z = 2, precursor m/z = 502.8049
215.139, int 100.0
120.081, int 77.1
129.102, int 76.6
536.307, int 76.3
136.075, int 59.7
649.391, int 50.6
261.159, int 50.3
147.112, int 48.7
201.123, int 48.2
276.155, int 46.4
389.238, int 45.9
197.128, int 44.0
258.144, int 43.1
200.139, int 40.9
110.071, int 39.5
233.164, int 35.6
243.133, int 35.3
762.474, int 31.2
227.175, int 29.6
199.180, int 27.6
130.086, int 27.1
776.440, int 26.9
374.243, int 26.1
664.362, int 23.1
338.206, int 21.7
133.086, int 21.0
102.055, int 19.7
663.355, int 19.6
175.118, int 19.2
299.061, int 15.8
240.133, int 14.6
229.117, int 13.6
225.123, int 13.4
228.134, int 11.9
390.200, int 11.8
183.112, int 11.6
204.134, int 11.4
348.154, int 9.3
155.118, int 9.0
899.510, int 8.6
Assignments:
147.112 → y1 +K
276.155 → y2 +E
389.238 → y3 +L
536.307 → y4 +F
649.391 → y5 +L
762.474 → y6 +L
243.133 → b2 +EL
129.102 → y1-18
130.086 → y1-17
258.144 → y2-18
225.123 → b2-18
338.206 → b3-18
102.055 → a1
215.139 → a2
199.180 → LL-28 internal
227.175 → LL internal
233.164 → LF-28 internal
261.159 → LF internal
374.243 → LLF internal
390.200 → FLE internal
120.081 → F immonium
Shortlist:
- ELLLFLEK (99%)
Formula: C49H81N9O13 | Calculated mass: 1003.5954 Da | Precursor error: -0.1 ppm | Share of listed intensity explained: 67% | Order not shown by the fragments: E1-L2

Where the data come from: Sample species: Drosophila melanogaster. The enzyme used for digestion was trypsin. Fragmentation by HCD; spectra measured on Q Exactive.